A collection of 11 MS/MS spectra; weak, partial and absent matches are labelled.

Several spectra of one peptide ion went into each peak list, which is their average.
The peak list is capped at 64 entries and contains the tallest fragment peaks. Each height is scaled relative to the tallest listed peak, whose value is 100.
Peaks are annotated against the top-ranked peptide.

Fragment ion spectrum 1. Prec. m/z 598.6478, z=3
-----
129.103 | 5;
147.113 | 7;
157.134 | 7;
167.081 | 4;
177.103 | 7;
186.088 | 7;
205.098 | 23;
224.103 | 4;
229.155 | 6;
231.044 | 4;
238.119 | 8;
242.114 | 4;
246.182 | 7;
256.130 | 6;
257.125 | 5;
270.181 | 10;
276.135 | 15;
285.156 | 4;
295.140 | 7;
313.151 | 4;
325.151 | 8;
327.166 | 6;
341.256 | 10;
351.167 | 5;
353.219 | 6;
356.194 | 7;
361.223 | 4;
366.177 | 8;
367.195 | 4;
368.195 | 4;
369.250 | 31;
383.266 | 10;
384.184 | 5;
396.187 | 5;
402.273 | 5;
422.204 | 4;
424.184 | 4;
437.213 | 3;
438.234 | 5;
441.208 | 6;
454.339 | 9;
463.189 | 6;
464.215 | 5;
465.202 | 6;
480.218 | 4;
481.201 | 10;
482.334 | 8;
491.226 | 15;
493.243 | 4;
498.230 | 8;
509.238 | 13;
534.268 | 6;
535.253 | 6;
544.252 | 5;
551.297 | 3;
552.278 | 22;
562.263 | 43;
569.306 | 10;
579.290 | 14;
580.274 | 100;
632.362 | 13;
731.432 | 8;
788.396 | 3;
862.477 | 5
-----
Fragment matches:
129.103 → y1-H2O
147.113 → y1
167.081 → b2-H2O
229.155 → y2-NH3
246.182 → y2
402.273 → y4
632.362 → y6
731.432 → y7
862.477 → y8
ID: SPKFGAIAGCMVTEGVVK
Estimated confidence: 90%
Formula: C79H132N20O23S2
Share of listed intensity explained: 10%
From protein: Translation initiation factor IF-2 (infB, P0A705)
Taxon: Escherichia coli

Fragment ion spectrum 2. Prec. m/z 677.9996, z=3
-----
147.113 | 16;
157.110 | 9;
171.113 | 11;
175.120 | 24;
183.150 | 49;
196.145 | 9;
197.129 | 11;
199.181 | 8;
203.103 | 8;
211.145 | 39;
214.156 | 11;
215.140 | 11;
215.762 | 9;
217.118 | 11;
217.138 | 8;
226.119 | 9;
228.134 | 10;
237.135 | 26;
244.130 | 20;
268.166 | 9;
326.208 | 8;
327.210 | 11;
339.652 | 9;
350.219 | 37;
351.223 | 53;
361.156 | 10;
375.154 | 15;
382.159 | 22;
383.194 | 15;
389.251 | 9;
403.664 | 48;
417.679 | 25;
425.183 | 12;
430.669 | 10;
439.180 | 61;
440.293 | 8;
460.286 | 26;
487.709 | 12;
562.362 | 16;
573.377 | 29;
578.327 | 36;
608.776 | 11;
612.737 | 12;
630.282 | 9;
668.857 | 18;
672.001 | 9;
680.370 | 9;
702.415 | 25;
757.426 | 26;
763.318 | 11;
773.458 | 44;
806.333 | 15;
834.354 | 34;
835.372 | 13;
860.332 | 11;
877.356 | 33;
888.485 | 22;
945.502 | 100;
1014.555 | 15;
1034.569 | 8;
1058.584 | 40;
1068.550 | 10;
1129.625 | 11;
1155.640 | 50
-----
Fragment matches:
157.110 → y1-H2O
171.113 → int(LG)
175.120 → y1
183.150 → int(PL-CO)
197.129 → int(LT-H2O)
211.145 → int(PL)
215.140 → int(LT)
226.119 → int(GAP)
268.166 → int(PLG)
375.154 → b7^2
383.194 → int(PLGD)
389.251 → y3
403.664 → b8^2
439.180 → b9^2
460.286 → y4
487.709 → b10^2
573.377 → y5
578.327 → y11^2
630.282 → b13^2
672.001 → p-H2O^3
702.415 → y6
773.458 → y7
806.333 → b8
877.356 → b9
888.485 → y8
945.502 → y9
1058.584 → y10
1155.640 → y11
ID: AGT[Carbamyl]HDSHGAPLGDAEIALTR
Estimated confidence: 99%
Formula: C84H134N28O31
Share of listed intensity explained: 59%
From protein: Transketolase 1 (tktA, P27302)
Taxon: Escherichia coli

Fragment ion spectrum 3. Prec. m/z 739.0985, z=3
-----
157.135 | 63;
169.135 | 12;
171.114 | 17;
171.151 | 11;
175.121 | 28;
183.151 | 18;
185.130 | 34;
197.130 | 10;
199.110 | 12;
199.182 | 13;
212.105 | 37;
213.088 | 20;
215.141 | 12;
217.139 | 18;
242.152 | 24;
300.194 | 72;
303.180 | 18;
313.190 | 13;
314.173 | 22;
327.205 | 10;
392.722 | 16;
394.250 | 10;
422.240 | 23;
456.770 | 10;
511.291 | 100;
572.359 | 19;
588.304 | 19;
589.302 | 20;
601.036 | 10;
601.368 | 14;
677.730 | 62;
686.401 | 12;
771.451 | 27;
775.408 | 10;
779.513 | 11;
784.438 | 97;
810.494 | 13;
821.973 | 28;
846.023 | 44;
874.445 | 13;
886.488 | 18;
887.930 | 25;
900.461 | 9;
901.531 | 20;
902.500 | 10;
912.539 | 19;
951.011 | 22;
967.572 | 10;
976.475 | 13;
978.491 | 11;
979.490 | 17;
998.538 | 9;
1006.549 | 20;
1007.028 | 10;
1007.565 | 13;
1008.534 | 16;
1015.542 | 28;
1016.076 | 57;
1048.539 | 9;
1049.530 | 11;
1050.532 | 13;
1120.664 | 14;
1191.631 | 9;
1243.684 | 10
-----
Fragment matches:
157.135 → a2
175.121 → y1
185.130 → b2
392.722 → y7^2
456.770 → y8^2
572.359 → y5
677.730 → y18^3
784.438 → y7
846.023 → y15^2
901.531 → y16-NH3^2
912.539 → y8
967.572 → y17^2
ID: ALPDQPIKLDVIKPDGQVLR
Estimated confidence: 90%
Formula: C100H171N27O29
Share of listed intensity explained: 30%

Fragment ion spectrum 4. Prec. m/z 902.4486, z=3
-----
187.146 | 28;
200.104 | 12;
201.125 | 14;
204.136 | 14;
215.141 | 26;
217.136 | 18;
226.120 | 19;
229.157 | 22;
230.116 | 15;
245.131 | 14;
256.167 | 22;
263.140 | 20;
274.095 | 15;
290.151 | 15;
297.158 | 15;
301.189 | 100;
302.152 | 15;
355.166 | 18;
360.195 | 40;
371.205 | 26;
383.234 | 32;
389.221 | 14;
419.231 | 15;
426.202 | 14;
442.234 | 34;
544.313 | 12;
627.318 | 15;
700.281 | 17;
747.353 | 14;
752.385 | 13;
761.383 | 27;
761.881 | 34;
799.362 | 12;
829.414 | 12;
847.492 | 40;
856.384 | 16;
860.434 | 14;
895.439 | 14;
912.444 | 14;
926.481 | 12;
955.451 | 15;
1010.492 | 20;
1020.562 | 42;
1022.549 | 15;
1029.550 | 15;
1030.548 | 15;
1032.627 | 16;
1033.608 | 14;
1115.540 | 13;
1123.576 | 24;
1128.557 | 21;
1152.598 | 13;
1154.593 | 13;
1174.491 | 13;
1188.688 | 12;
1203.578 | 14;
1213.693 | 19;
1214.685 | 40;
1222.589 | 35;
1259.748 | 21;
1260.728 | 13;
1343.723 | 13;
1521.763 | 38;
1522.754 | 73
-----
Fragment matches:
204.136 → y2
301.189 → y3
544.313 → y5-NH3
752.385 → y14-H2O^2
761.383 → y14^2
761.881 → y14^2 13C
1020.562 → y9
1521.763 → y14
ID: IVDAQGND[Methylthio]VLIPGTDMPAQYFLPGK
Estimated confidence: 60%
Close rivals: other, 40%

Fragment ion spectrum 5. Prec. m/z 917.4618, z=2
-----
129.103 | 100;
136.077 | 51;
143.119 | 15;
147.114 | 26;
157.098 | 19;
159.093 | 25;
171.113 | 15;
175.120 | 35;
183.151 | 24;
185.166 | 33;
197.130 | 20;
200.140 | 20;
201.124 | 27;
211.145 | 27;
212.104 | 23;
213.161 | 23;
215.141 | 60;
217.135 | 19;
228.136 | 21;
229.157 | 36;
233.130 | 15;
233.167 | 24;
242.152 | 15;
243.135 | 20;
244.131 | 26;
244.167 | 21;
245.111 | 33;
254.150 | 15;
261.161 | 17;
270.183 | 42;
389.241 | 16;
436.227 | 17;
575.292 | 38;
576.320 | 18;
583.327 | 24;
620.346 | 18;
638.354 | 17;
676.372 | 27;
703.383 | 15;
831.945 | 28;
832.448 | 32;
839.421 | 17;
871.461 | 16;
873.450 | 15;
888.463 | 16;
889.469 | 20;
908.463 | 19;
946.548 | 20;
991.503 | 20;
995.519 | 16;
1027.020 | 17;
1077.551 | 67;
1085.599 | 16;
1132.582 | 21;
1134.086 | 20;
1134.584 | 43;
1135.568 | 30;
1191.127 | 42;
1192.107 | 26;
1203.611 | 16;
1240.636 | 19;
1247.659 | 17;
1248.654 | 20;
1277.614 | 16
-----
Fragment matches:
129.103 → a2
147.114 → y1
157.098 → b2
436.227 → y4
620.346 → y6
839.421 → b10
908.463 → p-H2O^2
995.519 → y9
1132.582 → y10
1203.611 → y11
ID: GVGTGSTAAHFIDALGTMK
Estimated confidence: 90%
Formula: C79H128N22O26S
Share of listed intensity explained: 16%
From protein: Ribose-5-phosphate isomerase A (rpiA, P0A7Z0)
Taxon: Escherichia coli

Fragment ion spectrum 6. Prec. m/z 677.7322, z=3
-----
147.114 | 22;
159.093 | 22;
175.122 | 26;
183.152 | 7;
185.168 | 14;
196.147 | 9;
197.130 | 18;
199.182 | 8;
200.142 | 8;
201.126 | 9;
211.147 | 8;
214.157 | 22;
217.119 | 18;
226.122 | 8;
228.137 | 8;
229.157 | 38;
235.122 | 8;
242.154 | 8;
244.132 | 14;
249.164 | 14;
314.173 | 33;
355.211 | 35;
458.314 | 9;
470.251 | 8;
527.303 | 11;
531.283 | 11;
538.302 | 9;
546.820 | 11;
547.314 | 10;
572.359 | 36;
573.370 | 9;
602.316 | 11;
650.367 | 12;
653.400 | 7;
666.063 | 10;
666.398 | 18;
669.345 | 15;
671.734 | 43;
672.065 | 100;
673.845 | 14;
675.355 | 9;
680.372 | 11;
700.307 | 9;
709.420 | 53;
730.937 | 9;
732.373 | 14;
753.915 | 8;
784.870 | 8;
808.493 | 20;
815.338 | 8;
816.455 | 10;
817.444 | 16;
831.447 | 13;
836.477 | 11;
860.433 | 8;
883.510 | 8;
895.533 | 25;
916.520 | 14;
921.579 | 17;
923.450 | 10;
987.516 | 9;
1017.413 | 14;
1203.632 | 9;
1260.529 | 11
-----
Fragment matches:
175.122 → y1
200.142 → int(LN-CO)
214.157 → a2
228.137 → int(LN)
242.154 → b2
355.211 → y6^2
458.314 → y4
546.820 → b9-H2O^2
547.314 → b9-NH3^2
572.359 → y5
573.370 → y5 13C
671.734 → p-H2O^3
672.065 → p-NH3^3
709.420 → y6
808.493 → y7
836.477 → b7-NH3
895.533 → y15^2
921.579 → y8
ID: QILDRLNKELVHNVALR
Estimated confidence: 99%
Formula: C89H155N29O25
Share of listed intensity explained: 44%
From protein: Large ribosomal subunit assembly factor BipA (bipA, P0DTT0)
Taxon: Escherichia coli

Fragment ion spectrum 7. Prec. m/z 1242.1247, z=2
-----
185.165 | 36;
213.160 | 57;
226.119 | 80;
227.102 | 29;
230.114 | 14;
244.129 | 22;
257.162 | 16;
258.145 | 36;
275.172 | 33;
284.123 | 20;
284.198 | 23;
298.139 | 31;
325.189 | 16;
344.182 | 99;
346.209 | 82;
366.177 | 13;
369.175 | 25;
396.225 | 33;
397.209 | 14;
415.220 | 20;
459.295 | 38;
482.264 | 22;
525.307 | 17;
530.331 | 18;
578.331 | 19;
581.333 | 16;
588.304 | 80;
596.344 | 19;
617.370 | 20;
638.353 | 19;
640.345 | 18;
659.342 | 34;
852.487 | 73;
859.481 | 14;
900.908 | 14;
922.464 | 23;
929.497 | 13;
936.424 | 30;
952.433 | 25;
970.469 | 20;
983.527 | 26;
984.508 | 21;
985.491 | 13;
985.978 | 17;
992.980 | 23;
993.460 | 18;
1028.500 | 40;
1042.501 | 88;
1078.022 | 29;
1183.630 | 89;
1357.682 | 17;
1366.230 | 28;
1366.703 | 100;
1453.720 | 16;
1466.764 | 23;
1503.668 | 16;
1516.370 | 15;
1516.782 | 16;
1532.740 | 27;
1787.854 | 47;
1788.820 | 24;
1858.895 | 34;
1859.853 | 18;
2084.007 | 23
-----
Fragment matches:
185.165 → a2
213.160 → b2
257.162 → y2-H2O
258.145 → y2-NH3
275.172 → y2
284.198 → b3
346.209 → y3
459.295 → y4
530.331 → y5
617.370 → y6
ID: LVAPQAC[Carbamidomethyl]WPEAALVAEC[Carbamidomethyl]SALAQK
Estimated confidence: 90%
Formula: C109H175N29O33S2
Share of listed intensity explained: 18%

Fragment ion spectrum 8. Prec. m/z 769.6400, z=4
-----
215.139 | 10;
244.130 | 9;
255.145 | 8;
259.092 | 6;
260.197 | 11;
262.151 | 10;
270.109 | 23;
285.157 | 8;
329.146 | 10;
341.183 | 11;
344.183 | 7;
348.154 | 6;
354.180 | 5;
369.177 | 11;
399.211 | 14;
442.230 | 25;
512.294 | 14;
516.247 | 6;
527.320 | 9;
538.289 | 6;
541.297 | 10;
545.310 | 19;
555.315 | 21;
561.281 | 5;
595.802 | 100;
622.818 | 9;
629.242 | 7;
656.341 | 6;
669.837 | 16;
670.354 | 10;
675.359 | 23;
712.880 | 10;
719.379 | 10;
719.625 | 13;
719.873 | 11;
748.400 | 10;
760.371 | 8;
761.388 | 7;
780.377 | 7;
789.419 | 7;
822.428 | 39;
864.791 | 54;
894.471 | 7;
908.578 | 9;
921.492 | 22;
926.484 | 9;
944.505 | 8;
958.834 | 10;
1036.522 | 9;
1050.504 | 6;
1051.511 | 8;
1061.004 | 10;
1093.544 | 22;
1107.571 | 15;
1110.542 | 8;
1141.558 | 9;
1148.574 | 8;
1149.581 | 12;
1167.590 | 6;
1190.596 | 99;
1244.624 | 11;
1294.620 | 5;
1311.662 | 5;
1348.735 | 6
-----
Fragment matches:
260.197 → y2
622.818 → y10^2
719.625 → y26^4
719.873 → y26^4 13C
789.419 → y21^3
864.791 → y23^3
944.505 → y8
1107.571 → y9
1244.624 → y10
ID: EAPGQ[Deamidated]PEPVRTVDALGNVHYDDNQVILK
Estimated confidence: 45%
Close rivals: EAPGQPEPVRTVDALGN[Deamidated]VHYDDNQVILK, 15%; other, 40%
Positional isomers that this scan does not fully resolve.

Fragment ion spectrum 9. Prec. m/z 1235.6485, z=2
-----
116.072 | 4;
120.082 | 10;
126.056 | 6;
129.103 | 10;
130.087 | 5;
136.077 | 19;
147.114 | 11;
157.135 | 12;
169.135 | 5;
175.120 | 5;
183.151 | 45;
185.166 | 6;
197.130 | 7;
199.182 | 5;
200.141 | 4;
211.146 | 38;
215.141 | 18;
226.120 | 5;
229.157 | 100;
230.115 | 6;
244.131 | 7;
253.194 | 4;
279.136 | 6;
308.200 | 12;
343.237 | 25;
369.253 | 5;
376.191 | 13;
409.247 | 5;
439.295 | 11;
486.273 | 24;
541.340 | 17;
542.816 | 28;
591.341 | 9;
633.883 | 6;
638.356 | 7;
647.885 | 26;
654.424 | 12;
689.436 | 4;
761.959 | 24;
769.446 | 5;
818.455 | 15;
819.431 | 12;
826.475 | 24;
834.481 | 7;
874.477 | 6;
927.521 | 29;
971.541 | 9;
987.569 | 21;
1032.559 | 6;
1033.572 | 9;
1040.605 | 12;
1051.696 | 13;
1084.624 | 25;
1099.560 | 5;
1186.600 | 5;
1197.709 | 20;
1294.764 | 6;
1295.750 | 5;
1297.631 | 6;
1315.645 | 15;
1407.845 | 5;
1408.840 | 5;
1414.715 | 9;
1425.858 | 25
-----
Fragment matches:
129.103 → y1-H2O
130.087 → y1-NH3
136.077 → imm Y
147.114 → y1
157.135 → a2
229.157 → y2-NH3
343.237 → y3
369.253 → int(ALLA)
409.247 → int(LPTP)
541.340 → y5
654.424 → y6
769.446 → y7
826.475 → y8
927.521 → y9
1040.605 → y10
ID: IALLAM[Oxidation]YHDASEVLTGDLPTPVK
Estimated confidence: 90%
Formula: C111H180N26O35S
Share of listed intensity explained: 34%
From protein: 5'-deoxynucleotidase YfbR (yfbR, P76491)
Taxon: Escherichia coli

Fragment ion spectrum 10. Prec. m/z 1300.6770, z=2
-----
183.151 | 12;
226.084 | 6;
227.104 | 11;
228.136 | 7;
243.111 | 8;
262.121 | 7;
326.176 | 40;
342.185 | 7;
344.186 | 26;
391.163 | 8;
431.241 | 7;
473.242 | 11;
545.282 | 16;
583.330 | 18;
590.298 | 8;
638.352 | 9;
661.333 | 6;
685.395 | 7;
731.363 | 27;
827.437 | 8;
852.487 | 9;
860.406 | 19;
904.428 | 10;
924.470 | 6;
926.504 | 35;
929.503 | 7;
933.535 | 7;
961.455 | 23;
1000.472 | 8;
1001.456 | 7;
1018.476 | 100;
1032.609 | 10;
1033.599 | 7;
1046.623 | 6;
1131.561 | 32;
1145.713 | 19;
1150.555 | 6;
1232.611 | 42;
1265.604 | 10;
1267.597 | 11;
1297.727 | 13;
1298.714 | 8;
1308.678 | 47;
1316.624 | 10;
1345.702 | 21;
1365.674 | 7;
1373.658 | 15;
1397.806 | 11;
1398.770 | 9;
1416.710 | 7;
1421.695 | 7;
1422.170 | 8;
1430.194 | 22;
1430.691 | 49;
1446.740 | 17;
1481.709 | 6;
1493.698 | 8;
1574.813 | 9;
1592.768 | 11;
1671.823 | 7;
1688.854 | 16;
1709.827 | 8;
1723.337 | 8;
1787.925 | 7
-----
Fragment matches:
228.136 → b2
326.176 → int(PID)
342.185 → int(VNQ)
431.241 → y3
473.242 → int(PIDF)
545.282 → y4
685.395 → int(PIDFLV)
731.363 → y5
860.406 → y6
961.455 → y7
1000.472 → y8-H2O
1001.456 → y8-NH3
1018.476 → y8
1131.561 → y9
1232.611 → y10
1345.702 → y11
1446.740 → y12
1574.813 → y13
1671.823 → y14-NH3
1688.854 → y14
1787.925 → y15
ID: NLPIDFLVNQTLTLGTEWNQQR
Estimated confidence: 99%
Formula: C116H182N32O36
Share of listed intensity explained: 45%
From protein: Ferrienterobactin receptor (fepA, P05825)
Taxon: Escherichia coli

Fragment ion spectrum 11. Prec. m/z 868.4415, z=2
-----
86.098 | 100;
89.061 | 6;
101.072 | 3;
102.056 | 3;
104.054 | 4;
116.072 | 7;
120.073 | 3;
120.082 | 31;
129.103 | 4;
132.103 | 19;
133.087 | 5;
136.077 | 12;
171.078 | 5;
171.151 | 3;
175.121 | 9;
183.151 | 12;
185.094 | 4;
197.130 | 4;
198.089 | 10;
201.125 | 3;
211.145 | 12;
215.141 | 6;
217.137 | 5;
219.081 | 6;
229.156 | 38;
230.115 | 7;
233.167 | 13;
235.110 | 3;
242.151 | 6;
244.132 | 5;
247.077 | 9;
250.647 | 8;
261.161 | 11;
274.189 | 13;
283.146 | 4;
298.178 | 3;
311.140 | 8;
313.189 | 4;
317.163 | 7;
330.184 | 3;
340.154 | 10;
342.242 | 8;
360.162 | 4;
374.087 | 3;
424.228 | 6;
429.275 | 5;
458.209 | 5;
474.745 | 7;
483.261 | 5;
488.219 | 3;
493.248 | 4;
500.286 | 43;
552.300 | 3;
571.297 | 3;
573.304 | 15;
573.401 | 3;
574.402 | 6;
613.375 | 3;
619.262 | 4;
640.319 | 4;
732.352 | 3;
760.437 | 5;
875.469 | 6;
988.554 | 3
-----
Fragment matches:
86.098 → imm L/I
101.072 → imm Q
102.056 → imm E
104.054 → imm M
120.082 → imm F
175.121 → y1
183.151 → int(LP-CO)
211.145 → int(LP)
219.081 → a2
233.167 → int(FL-CO)
242.151 → int(LQ)
247.077 → b2
261.161 → int(FL)
274.189 → y2
360.162 → b3
483.261 → y4-NH3
488.219 → b4
500.286 → y4
613.375 → y5
760.437 → y6
875.469 → y7
988.554 → y8
ID: DMLQM[Oxidation]LLDFLPEVR
Estimated confidence: 99%
Formula: C77H126N18O23S2
Share of listed intensity explained: 52%
From protein: Signal transduction histidine-protein kinase BarA (barA, P0AEC5)
Taxon: Escherichia coli

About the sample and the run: This one is from Escherichia coli. Ions fragmented via HCD.